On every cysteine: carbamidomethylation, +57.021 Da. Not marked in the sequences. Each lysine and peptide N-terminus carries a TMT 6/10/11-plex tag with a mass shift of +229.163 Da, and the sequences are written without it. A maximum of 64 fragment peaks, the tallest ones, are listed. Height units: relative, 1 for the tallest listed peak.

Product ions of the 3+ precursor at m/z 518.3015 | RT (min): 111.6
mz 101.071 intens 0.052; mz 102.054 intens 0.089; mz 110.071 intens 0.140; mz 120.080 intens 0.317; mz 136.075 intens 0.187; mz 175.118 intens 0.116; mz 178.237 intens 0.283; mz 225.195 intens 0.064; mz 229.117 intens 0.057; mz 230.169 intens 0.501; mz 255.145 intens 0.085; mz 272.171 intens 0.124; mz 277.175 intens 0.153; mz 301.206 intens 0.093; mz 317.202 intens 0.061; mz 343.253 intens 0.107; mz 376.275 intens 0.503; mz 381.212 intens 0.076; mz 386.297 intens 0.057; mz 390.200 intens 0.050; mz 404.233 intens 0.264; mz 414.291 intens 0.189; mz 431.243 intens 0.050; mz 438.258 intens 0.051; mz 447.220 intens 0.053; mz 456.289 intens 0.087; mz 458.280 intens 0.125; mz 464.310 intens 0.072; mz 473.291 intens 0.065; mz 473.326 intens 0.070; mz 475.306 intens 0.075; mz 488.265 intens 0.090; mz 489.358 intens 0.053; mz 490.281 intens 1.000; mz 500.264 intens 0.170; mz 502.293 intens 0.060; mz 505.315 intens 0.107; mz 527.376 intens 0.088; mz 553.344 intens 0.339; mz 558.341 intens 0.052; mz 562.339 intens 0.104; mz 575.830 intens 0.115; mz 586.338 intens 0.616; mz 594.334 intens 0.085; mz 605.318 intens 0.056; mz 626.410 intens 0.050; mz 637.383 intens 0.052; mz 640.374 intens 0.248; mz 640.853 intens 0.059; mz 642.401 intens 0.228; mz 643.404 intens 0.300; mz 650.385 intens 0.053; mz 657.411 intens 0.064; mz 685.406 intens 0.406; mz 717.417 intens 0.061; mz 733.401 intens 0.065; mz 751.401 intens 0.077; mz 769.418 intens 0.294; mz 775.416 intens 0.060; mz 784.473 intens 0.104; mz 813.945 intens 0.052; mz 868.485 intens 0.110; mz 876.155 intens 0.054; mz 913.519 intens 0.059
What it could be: {"LDQVVESPAIPR": "secure"}
Molecular formula: C66[13C]4H118N17[15N]O21
Mass error: +0.2 ppm
Intensity explained: 40%
Bond coverage: 10 of 11
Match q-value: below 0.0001
Source protein: Ankyrin 1 (ANK1, A0ABI8A0S6)
Residues: 890-901
Neutral mass: 1551.883 Da
Fragment assignments: imm Q (101.071), imm E (102.054), y(1) (175.118), cleaved tag (230.169), y(2)-NH3 (255.145), y(2) (272.171), y(5)++ (277.175), b(1) (343.253), y(4) (456.289), b(2) (458.280), y(5) (553.344), a(3) (558.341), b(3) (586.338), y(6) (640.374), a(4) (657.411), b(4) (685.406), y(7)-H2O (751.401), y(7) (769.418), b(5) (784.473), y(8) (868.485), b(6) (913.519)

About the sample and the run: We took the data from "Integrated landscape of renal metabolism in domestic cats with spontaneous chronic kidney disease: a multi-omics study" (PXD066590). Species: Felis catus. Sample conditions: material: kidney cortex. Proteins were subjected to digestion with trypsin. The data come from Orbitrap Fusion Lumos.